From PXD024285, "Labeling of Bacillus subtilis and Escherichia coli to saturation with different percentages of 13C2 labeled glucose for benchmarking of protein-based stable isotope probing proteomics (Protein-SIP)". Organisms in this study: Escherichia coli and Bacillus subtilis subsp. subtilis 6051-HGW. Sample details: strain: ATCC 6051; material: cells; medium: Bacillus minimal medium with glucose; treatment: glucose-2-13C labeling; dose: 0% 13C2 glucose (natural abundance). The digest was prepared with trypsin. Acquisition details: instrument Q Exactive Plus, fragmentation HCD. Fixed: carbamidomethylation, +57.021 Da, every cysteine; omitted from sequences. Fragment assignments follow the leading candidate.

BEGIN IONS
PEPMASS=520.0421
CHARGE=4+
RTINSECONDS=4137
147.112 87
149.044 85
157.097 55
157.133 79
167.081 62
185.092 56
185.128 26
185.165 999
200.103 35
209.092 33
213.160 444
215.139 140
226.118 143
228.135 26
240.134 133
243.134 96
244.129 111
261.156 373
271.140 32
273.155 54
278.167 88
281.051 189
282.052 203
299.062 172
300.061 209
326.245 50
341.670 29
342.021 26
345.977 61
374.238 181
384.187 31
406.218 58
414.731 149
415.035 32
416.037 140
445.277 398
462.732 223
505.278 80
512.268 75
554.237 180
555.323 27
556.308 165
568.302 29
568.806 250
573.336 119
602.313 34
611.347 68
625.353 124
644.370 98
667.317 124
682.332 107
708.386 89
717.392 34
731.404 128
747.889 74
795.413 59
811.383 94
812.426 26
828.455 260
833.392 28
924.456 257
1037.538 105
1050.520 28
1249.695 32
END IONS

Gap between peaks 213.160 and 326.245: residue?
A residue mass of 113.084, that of leucine or isoleucine (L/I), matches the observed gap of 113.085.

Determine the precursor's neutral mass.
2076.139 Da, which is the difference m/z − 1.00728 multiplied by 4.

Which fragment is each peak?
{"y1 +K": 147.112, "y2 +N": 261.156, "y3 +L": 374.238, "y4 +A": 445.277, "y5 +Q": 573.336, "y6 +A": 644.370, "y7 +S": 731.404, "y8 +P": 828.455, "y8++": 414.731, "y14++": 747.889, "b2 +LV": 213.160, "b3 +I": 326.245, "b10++": 568.806, "b11 +L": 1249.695, "b11++": 625.353, "b13++ +PS": 717.392, "y2-NH3": 244.129, "y5-NH3": 556.308, "y8-NH3++": 406.218, "b13-H2O++": 708.386, "a2": 185.165, "int. PS-CO": 157.097, "int. AL-CO": 157.133, "int. PS-H2O": 167.081, "int. PS": 185.092, "int. AL": 185.128, "int. AQ": 200.103, "int. IE-CO": 215.139, "int. LN": 228.135, "int. IE": 243.134, "int. AQA": 271.140, "int. PSAQ": 384.187, "int. PFGHD": 554.237, "int. PFGHDL": 667.317}

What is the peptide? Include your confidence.
LVIEKPFGHDLPSAQALNK, probability 0.99

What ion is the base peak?
The ion observed at m/z 185.165 is a2. It represents the first 2 residues (LV), charge 1+, minus CO.

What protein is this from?
Glucose-6-phosphate 1-dehydrogenase (zwf, P54547, Bacillus subtilis), residues 145 to 163.

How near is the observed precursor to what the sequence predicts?
From the calculated m/z, 520.0415, an error of +1.2 ppm follows.

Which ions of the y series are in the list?
y1, y2, y3, y4, y5, y6, y7, y8 and y14.